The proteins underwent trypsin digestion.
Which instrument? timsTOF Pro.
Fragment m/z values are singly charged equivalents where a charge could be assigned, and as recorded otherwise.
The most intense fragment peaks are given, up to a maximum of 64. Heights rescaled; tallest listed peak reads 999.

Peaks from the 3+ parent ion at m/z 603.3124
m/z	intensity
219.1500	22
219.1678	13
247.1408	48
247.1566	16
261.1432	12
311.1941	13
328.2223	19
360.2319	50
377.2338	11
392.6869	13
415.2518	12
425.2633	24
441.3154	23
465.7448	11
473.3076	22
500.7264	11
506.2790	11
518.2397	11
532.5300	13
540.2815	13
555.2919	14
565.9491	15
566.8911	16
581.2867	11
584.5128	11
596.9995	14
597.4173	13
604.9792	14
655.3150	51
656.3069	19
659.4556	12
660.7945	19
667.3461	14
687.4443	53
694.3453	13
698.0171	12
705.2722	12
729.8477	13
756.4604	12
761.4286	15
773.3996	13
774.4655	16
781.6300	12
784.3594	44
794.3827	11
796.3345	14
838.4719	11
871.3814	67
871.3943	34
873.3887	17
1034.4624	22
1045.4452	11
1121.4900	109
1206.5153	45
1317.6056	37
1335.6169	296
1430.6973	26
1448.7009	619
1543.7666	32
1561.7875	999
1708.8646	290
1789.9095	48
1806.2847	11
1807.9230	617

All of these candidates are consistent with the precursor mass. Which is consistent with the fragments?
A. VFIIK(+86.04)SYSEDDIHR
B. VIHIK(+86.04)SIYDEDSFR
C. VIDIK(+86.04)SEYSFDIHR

Select A (VFIIK(+86.04)SYSEDDIHR). Matched b and y ions by option: 17 for A, 2 for B and 3 for C.

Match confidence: 90%
Fragment annotation: 1561.79 is y12, 1448.70 is y11, 1807.92 is precursor, 1335.62 is y10, 1708.86 is y13, 1121.49 is y9, 687.44 is b5, 655.32 is y5, 360.23 is b3, 247.14 is b2, 784.36 is y6, 1317.61 is y10-H2O, 871.39 is y7, 1543.77 is y12-H2O, 1430.70 is y11-H2O, 425.26 is y3, 473.31 is b4, 219.15 is a2, 1034.46 is y8, 328.22 is int(IK(+86.04)), 774.47 is b6, 540.28 is y4, 392.69 is y6++, 756.46 is b6-H2O